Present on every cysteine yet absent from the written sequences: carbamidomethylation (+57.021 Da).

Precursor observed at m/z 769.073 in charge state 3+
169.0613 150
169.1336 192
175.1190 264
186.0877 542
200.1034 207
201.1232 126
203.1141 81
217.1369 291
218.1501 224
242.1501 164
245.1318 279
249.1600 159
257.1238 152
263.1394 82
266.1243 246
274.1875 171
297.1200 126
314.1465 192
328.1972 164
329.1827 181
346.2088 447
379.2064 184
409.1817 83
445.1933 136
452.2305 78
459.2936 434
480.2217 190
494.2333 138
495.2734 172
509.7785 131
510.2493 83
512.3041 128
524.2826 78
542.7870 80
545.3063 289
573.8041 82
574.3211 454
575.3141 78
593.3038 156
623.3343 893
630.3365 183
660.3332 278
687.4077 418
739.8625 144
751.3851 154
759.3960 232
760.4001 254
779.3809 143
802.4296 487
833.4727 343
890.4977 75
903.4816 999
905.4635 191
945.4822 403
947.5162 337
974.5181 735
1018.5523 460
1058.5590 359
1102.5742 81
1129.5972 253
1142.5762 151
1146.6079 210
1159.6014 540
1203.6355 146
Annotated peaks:
218.1501,y2 +AK
346.2088,y3 +Q
459.2936,y4 +I
574.3211,y5 +D
687.4077,y6 +I
802.4296,y7 +D
903.4816,y8 +T
974.5181,y9 +A
1102.5742,y10 +Q
1159.6014,y11 +G
245.1318,b2 +IM
495.2734,b4 +IH
623.3343,b5 +Q
833.4727,b7 +PL
890.4977,b8 +G
947.5162,b9 +G
1018.5523,b10 +A
509.7785,b10++
1146.6079,b11 +Q
573.8041,b11++
1203.6355,b12 +G
201.1232,y2-NH3
328.1972,y3-H2O
329.1827,y3-NH3
542.7870,y10-H2O++
1142.5762,y11-NH3
1129.5972,b11-NH3
217.1369,a2
186.0877,internal QG
200.1034,internal AQ
242.1501,internal IQ
257.1238,internal GAQ
266.1243,internal HQ
314.1465,internal QGQ
379.2064,internal IHQ
445.1933,internal TDID
510.2493,internal MIHQ
524.2826,internal PLGGAQ
Candidate sequences: {"IMIHQPLGGAQGQATDIDIQAK": "very high"}
Formula: C99H165N29O32S | Matched intensity: 70% | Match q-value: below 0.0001 | Source protein: ATP-dependent Clp protease proteolytic subunit 2 (clpP2, O30612) | Position in protein: 119-140 | Measured neutral mass: 2304.197 Da | Order not fixed by the main ion series: I1-M2, I3-H4, P6-L7, A21-K22

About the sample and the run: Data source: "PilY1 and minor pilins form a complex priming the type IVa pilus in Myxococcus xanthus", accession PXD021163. Species of origin: Myxococcus xanthus DK 1622. Experimental condition: strain: DK1622 derivative. Digest: trypsin. The data come from Q Exactive.